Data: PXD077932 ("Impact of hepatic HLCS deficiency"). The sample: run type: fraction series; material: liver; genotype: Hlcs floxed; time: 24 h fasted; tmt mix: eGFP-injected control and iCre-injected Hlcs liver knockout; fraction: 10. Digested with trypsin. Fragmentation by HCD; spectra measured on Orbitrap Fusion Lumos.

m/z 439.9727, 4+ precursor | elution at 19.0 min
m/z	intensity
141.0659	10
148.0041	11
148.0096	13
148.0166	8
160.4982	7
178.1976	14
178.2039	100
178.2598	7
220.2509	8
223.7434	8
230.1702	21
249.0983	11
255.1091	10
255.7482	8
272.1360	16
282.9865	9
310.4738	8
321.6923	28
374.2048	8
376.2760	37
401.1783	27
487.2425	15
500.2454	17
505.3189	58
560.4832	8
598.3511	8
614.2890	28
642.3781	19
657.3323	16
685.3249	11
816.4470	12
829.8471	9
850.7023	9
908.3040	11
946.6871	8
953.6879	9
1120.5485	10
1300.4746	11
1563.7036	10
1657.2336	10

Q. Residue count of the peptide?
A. Its length is 13 residues.

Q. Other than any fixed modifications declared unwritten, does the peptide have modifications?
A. Affirmative: a TMT 6/10/11-plex tag on K13.

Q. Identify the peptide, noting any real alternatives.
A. DREVNAVDSEHEK[TMT6plex] (confident)

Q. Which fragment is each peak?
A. 505.3189 -> y2 | 376.2760 -> y1 | 321.6923 -> y3++ | 614.2890 -> b5 | 401.1783 -> b3 | 230.1702 -> whole tag | 642.3781 -> y3 | 500.2454 -> b4 | 657.3323 -> a6 | 272.1360 -> b2 | 487.2425 -> y6++ | 685.3249 -> b6 | 255.1091 -> b2-NH3